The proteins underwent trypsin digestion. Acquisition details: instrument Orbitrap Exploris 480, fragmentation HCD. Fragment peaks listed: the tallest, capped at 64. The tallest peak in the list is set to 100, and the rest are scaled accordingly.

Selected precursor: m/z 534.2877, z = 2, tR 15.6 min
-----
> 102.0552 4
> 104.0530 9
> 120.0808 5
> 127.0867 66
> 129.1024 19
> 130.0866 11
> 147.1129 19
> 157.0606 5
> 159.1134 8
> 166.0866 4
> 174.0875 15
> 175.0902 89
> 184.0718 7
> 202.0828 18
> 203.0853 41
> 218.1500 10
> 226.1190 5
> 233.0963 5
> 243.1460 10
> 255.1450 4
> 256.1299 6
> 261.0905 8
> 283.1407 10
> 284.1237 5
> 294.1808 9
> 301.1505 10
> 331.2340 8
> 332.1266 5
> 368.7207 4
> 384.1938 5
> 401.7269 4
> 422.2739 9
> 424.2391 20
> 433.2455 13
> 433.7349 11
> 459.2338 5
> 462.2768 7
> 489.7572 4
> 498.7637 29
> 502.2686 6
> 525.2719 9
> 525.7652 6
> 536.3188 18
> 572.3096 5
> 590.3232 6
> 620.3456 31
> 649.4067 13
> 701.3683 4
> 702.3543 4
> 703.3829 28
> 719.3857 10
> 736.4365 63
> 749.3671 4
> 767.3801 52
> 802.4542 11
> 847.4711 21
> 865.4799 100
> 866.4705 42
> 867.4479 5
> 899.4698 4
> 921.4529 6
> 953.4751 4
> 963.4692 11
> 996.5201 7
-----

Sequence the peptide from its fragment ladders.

Precursor: m/z 534.2877; charge: 2+; neutral mass: 1066.561 Da.

Reading from the C-terminal end, the y series starts at water plus a proton (19.018):
y1 147.1129: +128.0951 = K
y2 294.1808: +147.0679 = F
y3 422.2739: +128.0931 = K
y4 536.3188: +114.0449 = N
y5 649.4067: +113.0879 = L/I
y6 736.4365: +87.0298 = S
y7 865.4799: +129.0434 = E
y8 996.5201: +131.0402 = M
Mass difference, last y ion to MH+: 71.05 = A

b ladder (N-terminus first), start = proton (1.007):
b2 203.0853: +202.0780 = possibly A + M, or C + V, or D + S, or T + T (order not shown)
b3 332.1266: +129.0413 = E
b? 921.4529: +589.3263 = a gap (residues unknown)
Between the last b ion and the whole peptide (MH+ - H2O): 128.10 = K

The match is AMESLNKFK (calculated mass 1066.548 Da). Telling L from I takes more than these masses.

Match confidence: highly likely, 90%
Fragment matches: 147.1129: y1+, 294.1808: y2+, 422.2739: y3+, 536.3188: y4+, 649.4067: y5+, 736.4365: y6+, 368.7207: y6++, 865.4799: y7+, 433.2455: y7++, 996.5201: y8+, 498.7637: y8++, 203.0853: b2+, 332.1266: b3+, 921.4529: b8+, 129.1024: y1-H2O+, 130.0866: y1-NH3+, 847.4711: y7-H2O+, 424.2391: y7-H2O++, 489.7572: y8-H2O++, 175.0902: a2+, 525.2719: parent-H2O++, 525.7652: parent-NH3++, 233.0963: int(ME-CO), 243.1460: int(NK), 261.0905: int(ME), 102.0552: immonium E, 104.0530: immonium M, 120.0808: immonium F
Probable co-eluting peptide: NSVM[Oxidation]SAMLAK (2+, m/z 534.27): 202.0828: b2+, 218.1500: y2+, 301.1505: b3+, 331.2340: y3+, 462.2768: y4+, 620.3456: y6+, 767.3801: y7+, 953.4751: y9+